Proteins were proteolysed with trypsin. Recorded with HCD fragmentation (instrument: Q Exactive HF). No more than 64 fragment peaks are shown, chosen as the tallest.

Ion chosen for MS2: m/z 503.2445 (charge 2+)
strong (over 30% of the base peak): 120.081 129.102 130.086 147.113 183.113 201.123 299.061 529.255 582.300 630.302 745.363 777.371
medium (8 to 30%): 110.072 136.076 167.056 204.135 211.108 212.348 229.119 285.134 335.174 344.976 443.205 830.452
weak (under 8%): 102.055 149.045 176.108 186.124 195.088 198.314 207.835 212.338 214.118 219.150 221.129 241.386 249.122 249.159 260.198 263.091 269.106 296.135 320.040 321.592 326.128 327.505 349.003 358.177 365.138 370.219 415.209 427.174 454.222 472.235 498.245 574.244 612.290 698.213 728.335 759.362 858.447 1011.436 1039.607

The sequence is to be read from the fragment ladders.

A precursor at m/z 503.2445 with charge 2+ means a neutral mass of 1004.474 Da.

From a start of water plus a proton (19.018), the y ions read from the C-terminal end:
y1 147.113: +128.095 = K
y2 204.135: +57.022 = G
y3 335.174: +131.039 = M
y4 472.235: +137.061 = H
y5 529.255: +57.020 = G
y6 630.302: +101.047 = T
y7 777.371: +147.069 = F
Gap from the last y ion to MH+: 228.11 = a gap that may be D + L/I, or E + V, or M + P (this step gives no order)

These singly charged ions give only part of the sequence: <gap 228.11>FTGHMGK.

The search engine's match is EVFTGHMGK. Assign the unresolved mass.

228.11 Da is EV, whose residues add up to 228.111.
The peptide's calculated mass is 1004.475 Da.

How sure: 99%
Interpreted peaks: a1 102.055, imm H 110.072, imm F 120.081, y1-H2O 129.102, y1-NH3 130.086, y1 147.113, y2-H2O 186.124, internal GH 195.088, a2 201.123, y2 204.135, b2-H2O 211.108, internal FT-CO 221.129, b2 229.119, internal FT 249.122, internal HM 269.106, internal TGH 296.135, internal GHM 326.128, y3 335.174, b3-H2O 358.177, internal TGHM 427.174, internal FTGH 443.205, y4-H2O 454.222, y4 472.235, y5 529.255, y6-H2O 612.290, y6 630.302, y7-H2O 759.362, y7 777.371